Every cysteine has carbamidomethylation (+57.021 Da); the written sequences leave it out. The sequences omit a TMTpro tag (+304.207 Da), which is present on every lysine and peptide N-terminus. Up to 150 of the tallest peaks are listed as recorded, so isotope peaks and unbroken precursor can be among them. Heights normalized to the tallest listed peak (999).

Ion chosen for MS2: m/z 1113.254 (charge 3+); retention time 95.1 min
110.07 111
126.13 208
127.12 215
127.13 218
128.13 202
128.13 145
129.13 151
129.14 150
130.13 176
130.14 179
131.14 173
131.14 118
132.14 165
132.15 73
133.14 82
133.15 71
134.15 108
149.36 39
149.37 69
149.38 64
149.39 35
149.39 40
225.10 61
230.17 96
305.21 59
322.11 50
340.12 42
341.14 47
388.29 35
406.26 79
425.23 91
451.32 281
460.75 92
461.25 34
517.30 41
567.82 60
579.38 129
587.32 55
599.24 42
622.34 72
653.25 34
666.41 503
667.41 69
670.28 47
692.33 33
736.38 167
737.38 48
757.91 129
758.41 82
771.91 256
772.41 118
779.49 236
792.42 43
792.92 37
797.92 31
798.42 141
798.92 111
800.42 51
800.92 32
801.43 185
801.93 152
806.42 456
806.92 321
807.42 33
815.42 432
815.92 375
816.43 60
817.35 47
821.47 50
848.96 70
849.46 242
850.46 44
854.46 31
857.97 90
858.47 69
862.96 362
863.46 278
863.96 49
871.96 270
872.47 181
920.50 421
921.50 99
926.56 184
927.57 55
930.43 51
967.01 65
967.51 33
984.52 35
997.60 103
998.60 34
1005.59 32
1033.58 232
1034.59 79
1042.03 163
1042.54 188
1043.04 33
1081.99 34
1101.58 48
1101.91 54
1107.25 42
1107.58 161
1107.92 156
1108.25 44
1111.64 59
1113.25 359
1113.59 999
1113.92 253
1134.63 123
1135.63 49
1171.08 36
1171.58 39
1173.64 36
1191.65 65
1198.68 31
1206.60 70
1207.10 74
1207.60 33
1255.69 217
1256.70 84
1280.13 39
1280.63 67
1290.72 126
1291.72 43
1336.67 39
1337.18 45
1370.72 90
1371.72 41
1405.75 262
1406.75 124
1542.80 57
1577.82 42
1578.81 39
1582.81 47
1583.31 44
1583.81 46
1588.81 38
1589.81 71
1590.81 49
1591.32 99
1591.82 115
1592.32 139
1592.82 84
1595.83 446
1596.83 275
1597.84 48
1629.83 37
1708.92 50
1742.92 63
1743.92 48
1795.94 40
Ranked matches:
1) TSENLALTGVDHSLPQDGSNAFISQK (high)
Formula: C132[13C]14H235N35[15N]4O49 | Calculated monoisotopic mass: 3336.7447 Da | Share of listed intensity explained: 84% | Cleavages seen: 23 of 25 | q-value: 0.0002 | From protein: Cyclin-T1 (CCNT1, O60563) | Location: 351-376 | Taxon: Homo sapiens | Observed mass: 3336.740 Da
Peaks accounted for: 451.32 -> y1+ | 579.38 -> y2+ | 666.41 -> y3+ | 779.49 -> y4+ | 926.56 -> y5+ | 997.60 -> y6+ | 1111.64 -> y7+ | 1198.68 -> y8+ | 1255.69 -> y9+ | 1370.72 -> y10+ | 1595.83 -> y12+ | 798.42 -> y12++ | 1708.92 -> y13+ | 1795.94 -> y14+ | 967.01 -> y15++ | 406.26 -> b1+ | 622.34 -> b3+ | 736.38 -> b4+ | 849.46 -> b5+ | 920.50 -> b6+ | 1033.58 -> b7+ | 1134.63 -> b8+ | 1191.65 -> b9+ | 1290.72 -> b10+ | 1405.75 -> b11+ | 1542.80 -> b12+ | 771.91 -> b12++ | 1629.83 -> b13+ | 815.42 -> b13++ | 1742.92 -> b14+ | 871.96 -> b14++ | 984.52 -> b16++ | 1042.03 -> b17++ | 1171.08 -> b20++ | 1206.60 -> b21++ | 1280.13 -> b22++ | 1336.67 -> b23++ | 1577.82 -> y12-H2O+ | 1173.64 -> b9-H2O+ | 806.42 -> b13-H2O++ | 862.96 -> b14-H2O++ | 821.47 -> a5+ | 1005.59 -> a7+ | 1107.25 -> precursor-H2O+++ | 1107.58 -> precursor-NH3+++ | 1113.25 -> precursor+++ | 225.10 -> int(HS) | 322.11 -> int(DHS-H2O) | 340.12 -> int(DHS) | 341.14 -> int(PQD) | 599.24 -> int(PQDGSN) | 110.07 -> immonium H | 305.21 -> tag ion | 126.13 -> reporter ion | 127.12 -> reporter ion | 127.13 -> reporter ion | 128.13 -> reporter ion | 128.13 -> reporter ion | 129.13 -> reporter ion | 129.14 -> reporter ion | 130.13 -> reporter ion | 130.14 -> reporter ion | 131.14 -> reporter ion | 131.14 -> reporter ion | 132.14 -> reporter ion | 132.15 -> reporter ion | 133.14 -> reporter ion | 133.15 -> reporter ion | 134.15 -> reporter ion | 667.41 -> y3+ M+1 | 737.38 -> b4+ M+1 | 772.41 -> b12++ M+1 | 798.92 -> y12++ M+1 | 806.92 -> b13-H2O++ M+1 | 807.42 -> b13-H2O++ M+2 | 815.92 -> b13++ M+1 | 816.43 -> b13++ M+2 | 850.46 -> b5+ M+1 | 863.46 -> b14-H2O++ M+1 | 863.96 -> b14-H2O++ M+2 | 872.47 -> b14++ M+1 | 921.50 -> b6+ M+1 | 927.57 -> y5+ M+1 | 967.51 -> y15++ M+1 | 998.60 -> y6+ M+1 | 1034.59 -> b7+ M+1 | 1042.54 -> b17++ M+1 | 1043.04 -> b17++ M+2 | 1107.92 -> precursor-NH3+++ M+1 | 1108.25 -> precursor-NH3+++ M+2 | 1113.59 -> precursor+++ M+1 | 1113.92 -> precursor+++ M+2 | 1135.63 -> b8+ M+1 | 1171.58 -> b20++ M+1 | 1207.10 -> b21++ M+1 | 1207.60 -> b21++ M+2 | 1256.70 -> y9+ M+1 | 1280.63 -> b22++ M+1 | 1291.72 -> b10+ M+1 | 1337.18 -> b23++ M+1 | 1371.72 -> y10+ M+1 | 1406.75 -> b11+ M+1 | 1596.83 -> y12+ M+1 | 1597.84 -> y12+ M+2 | 1743.92 -> b14+ M+1

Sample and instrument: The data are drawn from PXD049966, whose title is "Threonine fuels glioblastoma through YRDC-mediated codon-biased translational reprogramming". Source species: Homo sapiens. Recorded for this sample: strain: GSC456; material: glioblastoma stem cells; health: glioblastoma; fraction: 04. Cleaved with trypsin. Precursors were fragmented using HCD; instrument: Orbitrap Fusion Lumos.